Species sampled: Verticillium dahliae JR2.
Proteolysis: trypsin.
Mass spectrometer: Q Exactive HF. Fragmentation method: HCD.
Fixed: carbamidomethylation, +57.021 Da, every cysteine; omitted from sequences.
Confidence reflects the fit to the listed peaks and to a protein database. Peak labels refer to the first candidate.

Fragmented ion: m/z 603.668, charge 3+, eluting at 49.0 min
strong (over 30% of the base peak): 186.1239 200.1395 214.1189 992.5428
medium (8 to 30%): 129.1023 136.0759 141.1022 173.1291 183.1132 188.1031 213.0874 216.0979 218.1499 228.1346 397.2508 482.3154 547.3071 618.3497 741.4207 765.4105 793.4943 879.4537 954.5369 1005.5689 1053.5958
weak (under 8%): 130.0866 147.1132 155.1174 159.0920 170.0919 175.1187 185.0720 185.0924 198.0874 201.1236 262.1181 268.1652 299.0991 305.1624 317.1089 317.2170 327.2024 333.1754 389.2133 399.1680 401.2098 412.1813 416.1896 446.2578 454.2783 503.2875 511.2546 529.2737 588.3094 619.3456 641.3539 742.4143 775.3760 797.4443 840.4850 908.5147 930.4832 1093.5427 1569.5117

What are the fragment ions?
129.1023 [y_1-H2O] | 130.0866 [y_1-NH3] | 147.1132 [y_1] | 200.1395 [a_2] | 228.1346 [b_2] | 317.1089 [internal DGGS] | 317.2170 [y_3] | 327.2024 [b_3] | 454.2783 [y_4] | 618.3497 [y_12-H2O++] | 741.4207 [y_7] | 840.4850 [y_8] | 954.5369 [y_9] | 1053.5958 [y_10]

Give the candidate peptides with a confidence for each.
NIVDGGSIVNVSSIHGLK
ID confidence: 0.99